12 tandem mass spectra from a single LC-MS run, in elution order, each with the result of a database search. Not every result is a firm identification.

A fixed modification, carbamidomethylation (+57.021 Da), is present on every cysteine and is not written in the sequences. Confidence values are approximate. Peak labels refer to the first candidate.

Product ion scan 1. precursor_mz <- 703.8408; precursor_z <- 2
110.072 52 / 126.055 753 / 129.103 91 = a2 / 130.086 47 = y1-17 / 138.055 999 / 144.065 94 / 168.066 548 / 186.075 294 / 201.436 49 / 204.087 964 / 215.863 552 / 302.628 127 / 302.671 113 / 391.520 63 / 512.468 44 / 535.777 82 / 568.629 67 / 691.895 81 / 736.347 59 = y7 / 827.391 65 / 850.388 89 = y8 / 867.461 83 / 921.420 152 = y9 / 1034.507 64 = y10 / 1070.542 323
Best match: VGSEIANGDSSKDK (strong, 90%)
Formula: C56H95N17O25
Cleavages seen: 4 of 13

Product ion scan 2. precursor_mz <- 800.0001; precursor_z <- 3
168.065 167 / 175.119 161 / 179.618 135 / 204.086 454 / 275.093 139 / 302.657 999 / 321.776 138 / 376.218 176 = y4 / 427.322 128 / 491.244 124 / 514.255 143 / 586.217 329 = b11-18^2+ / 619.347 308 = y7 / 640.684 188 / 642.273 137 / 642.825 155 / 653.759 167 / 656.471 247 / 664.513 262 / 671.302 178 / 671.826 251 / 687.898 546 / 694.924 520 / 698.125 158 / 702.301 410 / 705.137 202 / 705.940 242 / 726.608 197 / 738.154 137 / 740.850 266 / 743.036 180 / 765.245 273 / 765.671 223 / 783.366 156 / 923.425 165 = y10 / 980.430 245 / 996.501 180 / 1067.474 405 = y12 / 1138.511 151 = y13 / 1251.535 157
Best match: NSMHEETESGSAASGGSCGSVGTAK (strong, 90%)
Formula: C91H148N30O42S2
Cleavages seen: 5 of 24

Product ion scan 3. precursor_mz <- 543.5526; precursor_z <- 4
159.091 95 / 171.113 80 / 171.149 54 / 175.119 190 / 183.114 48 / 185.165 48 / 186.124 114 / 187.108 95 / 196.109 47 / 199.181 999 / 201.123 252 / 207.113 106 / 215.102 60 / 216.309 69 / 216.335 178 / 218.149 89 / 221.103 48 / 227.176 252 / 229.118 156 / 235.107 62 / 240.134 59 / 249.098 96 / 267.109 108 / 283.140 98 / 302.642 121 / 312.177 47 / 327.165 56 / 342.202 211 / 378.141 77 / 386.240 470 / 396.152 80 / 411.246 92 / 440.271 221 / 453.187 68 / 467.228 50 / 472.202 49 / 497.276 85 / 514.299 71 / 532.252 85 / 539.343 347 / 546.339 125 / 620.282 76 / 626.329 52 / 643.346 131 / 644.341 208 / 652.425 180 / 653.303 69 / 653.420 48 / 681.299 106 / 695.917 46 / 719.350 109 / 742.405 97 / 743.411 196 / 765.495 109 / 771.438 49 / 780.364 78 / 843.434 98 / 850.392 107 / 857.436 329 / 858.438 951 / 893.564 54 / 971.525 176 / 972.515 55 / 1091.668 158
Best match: unassigned
Some peaks fit a peptide that may have been co-isolated: LLDVEQPAAK [z=2] - y2 = 218.149, b2 = 227.176, b3 = 342.202, y4 = 386.240, y5 = 514.299, y7 = 742.405, y8 = 857.436

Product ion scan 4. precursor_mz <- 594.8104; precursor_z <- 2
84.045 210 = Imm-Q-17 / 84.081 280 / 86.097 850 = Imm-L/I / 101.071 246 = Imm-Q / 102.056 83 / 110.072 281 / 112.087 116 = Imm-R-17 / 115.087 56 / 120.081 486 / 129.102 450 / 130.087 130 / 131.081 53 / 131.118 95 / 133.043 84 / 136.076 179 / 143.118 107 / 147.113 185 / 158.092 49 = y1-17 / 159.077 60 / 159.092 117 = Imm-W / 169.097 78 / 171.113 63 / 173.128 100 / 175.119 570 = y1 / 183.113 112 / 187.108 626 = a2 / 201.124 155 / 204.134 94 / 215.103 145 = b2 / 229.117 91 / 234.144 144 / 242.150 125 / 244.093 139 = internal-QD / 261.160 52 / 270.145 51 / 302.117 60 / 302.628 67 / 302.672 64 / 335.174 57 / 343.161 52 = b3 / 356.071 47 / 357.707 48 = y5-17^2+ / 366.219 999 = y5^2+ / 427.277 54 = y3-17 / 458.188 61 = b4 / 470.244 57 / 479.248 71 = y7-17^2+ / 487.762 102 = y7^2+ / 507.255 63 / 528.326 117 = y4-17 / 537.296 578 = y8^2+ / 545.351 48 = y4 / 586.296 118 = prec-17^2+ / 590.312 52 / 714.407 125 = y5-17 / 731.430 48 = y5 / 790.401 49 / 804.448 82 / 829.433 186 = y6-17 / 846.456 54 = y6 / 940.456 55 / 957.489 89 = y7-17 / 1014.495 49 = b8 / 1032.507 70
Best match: DVQDWTIRR (strong, 95%)
Formula: C51H81N17O16
Cleavages seen: 6 of 8

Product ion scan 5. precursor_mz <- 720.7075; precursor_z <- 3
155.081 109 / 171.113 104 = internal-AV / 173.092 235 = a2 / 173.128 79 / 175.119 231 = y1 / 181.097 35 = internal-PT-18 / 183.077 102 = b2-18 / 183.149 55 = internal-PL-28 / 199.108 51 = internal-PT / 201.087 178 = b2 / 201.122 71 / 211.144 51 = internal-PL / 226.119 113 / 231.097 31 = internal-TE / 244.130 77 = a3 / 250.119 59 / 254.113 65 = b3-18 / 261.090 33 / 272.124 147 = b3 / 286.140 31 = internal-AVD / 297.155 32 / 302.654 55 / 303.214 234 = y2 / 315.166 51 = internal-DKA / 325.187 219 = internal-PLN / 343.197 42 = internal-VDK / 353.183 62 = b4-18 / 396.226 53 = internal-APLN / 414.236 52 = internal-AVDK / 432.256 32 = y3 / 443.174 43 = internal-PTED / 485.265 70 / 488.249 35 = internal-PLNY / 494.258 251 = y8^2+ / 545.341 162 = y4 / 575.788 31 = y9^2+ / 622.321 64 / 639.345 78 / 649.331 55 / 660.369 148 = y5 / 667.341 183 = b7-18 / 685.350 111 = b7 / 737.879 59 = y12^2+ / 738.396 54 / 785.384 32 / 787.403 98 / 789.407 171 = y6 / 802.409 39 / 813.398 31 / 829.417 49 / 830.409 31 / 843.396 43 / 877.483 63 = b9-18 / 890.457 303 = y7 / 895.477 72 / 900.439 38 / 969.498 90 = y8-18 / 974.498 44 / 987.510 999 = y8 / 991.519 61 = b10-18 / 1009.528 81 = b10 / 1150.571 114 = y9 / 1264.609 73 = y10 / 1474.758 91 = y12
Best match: EAAVDKAPLNYPTEDLEKR at M+1 (strong, 90%)
Formula: C94H151N25O33
Cleavages seen: 13 of 18

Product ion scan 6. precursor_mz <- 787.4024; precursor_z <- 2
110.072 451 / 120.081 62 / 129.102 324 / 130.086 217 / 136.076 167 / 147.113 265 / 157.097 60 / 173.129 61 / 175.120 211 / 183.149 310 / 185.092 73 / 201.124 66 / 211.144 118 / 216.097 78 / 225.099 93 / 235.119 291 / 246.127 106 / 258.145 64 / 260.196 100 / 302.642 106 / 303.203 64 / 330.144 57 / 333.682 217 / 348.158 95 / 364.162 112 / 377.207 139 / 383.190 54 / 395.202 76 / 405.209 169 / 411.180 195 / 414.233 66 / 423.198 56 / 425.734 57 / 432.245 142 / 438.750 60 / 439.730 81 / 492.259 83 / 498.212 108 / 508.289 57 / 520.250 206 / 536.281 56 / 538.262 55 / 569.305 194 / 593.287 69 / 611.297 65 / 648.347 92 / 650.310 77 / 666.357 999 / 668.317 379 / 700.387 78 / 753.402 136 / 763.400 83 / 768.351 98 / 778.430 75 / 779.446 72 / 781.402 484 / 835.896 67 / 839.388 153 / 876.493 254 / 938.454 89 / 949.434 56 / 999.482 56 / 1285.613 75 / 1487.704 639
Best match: unassigned

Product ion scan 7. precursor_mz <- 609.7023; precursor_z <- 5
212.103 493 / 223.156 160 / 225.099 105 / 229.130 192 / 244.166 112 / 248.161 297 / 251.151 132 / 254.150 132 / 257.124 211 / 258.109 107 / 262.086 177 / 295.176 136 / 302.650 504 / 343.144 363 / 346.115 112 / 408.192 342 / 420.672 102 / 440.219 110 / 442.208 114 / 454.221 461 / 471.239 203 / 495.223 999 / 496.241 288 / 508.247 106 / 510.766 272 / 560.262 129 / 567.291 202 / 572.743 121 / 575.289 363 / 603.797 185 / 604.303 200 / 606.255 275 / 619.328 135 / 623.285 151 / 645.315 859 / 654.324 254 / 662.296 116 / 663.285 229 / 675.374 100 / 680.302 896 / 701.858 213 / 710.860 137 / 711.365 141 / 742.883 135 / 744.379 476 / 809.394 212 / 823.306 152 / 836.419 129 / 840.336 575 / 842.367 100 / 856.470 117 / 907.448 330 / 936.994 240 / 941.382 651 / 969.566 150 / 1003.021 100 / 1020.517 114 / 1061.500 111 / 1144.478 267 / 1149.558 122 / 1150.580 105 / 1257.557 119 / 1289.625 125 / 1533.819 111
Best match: no peptide assigned

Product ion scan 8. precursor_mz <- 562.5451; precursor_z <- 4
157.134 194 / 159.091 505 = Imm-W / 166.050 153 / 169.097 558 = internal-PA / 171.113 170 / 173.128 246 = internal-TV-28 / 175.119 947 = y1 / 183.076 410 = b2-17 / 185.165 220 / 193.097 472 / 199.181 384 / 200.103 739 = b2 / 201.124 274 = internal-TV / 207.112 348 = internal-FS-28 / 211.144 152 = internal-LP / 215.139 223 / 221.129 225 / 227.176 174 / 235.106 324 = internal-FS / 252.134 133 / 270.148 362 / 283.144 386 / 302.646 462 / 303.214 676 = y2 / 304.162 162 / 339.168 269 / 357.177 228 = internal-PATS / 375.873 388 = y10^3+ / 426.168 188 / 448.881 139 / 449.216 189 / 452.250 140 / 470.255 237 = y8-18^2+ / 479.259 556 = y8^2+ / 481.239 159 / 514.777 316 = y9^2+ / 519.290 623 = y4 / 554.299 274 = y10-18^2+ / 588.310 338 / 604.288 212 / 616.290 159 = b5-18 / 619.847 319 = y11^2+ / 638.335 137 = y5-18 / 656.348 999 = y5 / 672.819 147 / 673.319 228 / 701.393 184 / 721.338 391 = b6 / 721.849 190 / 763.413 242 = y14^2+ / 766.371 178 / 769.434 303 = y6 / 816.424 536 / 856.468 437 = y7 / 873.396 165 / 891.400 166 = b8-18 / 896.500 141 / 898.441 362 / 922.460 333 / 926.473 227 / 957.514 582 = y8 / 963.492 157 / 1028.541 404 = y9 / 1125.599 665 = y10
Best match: AQWTFSSTVLPATSIHSEKR at M+1 (strong, 90%)
Formula: C100H156N28O31
Cleavages seen: 12 of 19

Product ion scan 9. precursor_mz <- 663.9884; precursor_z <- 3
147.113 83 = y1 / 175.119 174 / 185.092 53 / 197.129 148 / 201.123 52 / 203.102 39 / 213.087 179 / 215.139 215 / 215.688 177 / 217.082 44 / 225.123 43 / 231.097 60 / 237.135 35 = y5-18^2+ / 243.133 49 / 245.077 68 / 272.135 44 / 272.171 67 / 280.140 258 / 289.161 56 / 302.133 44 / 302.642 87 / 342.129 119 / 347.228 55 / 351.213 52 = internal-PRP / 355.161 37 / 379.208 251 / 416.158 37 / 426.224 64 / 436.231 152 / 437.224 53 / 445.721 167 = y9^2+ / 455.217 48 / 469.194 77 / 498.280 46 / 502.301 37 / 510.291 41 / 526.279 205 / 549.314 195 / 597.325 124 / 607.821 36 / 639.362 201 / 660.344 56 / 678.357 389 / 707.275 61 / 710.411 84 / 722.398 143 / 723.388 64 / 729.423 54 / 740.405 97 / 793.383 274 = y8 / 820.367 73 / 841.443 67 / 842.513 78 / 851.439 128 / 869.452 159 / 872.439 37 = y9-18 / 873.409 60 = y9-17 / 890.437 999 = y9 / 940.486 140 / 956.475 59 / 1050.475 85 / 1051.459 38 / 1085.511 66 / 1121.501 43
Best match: NSSLDLGCPRPCAASSAVK (very weak, 30%)

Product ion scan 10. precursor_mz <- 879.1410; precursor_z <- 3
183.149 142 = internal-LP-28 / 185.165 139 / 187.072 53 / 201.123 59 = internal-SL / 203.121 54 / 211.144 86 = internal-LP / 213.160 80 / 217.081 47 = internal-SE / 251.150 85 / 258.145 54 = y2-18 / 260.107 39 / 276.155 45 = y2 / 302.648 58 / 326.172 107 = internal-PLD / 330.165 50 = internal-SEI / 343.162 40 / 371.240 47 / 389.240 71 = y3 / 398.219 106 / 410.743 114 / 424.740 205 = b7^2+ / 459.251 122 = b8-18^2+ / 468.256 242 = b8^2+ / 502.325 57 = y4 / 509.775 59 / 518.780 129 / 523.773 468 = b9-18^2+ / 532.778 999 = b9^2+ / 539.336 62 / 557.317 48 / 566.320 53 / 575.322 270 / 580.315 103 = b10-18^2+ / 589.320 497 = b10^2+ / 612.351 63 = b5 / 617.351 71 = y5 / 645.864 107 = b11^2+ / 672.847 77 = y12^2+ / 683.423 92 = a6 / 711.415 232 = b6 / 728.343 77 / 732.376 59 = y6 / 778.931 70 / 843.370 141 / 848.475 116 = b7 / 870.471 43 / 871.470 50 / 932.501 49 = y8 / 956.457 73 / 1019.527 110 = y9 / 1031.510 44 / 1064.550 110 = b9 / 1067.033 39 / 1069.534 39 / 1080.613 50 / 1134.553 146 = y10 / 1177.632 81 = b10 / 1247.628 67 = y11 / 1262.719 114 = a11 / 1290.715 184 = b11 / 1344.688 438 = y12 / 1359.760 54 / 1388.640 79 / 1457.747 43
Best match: VRELNVHSEILPLDSSLDDILEK at M+1 (strong, 90%)
Formula: C115H192N30O40
Cleavages seen: 16 of 22

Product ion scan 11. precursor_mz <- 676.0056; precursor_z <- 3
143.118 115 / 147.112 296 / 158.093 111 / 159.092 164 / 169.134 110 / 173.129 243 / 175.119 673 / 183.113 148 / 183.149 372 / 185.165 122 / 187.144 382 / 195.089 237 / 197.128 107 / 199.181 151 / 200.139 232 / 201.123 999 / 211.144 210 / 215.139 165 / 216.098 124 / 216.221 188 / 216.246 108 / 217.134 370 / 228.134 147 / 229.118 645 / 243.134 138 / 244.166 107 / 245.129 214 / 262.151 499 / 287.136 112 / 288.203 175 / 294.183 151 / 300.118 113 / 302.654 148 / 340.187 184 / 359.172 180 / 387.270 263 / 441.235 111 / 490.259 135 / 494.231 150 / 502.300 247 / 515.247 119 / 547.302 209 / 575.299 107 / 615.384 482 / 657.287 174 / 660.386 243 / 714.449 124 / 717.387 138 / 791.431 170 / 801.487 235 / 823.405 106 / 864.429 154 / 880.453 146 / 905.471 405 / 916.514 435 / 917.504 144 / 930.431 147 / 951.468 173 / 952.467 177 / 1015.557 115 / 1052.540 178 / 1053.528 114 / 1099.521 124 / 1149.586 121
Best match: unassigned

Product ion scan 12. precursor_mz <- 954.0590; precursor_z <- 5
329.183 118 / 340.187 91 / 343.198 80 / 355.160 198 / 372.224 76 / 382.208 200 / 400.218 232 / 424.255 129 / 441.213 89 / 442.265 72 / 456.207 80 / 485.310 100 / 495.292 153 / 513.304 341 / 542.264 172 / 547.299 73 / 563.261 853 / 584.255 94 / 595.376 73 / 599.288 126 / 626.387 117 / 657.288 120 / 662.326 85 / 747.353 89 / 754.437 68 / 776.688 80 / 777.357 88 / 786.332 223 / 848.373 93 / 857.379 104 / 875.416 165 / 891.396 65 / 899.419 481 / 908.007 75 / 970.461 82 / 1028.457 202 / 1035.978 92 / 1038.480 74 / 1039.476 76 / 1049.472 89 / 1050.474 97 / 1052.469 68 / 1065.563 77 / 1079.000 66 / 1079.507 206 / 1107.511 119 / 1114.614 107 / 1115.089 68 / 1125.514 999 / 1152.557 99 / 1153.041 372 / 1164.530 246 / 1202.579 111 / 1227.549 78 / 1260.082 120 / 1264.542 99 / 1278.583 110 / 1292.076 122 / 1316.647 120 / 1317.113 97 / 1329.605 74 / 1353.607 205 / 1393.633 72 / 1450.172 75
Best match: not identified

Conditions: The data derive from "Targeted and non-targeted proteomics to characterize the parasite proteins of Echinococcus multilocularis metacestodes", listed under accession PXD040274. Sample source (organism): Echinococcus multilocularis. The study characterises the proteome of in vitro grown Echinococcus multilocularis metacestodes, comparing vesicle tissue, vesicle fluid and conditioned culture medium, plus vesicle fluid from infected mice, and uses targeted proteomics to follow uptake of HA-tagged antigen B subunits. Conditions of this sample: material: metacestode vesicle tissue; method: nanoLC C18, Q Exactive, data-dependent label-free. Digestion enzyme: trypsin. Fragmentation = HCD.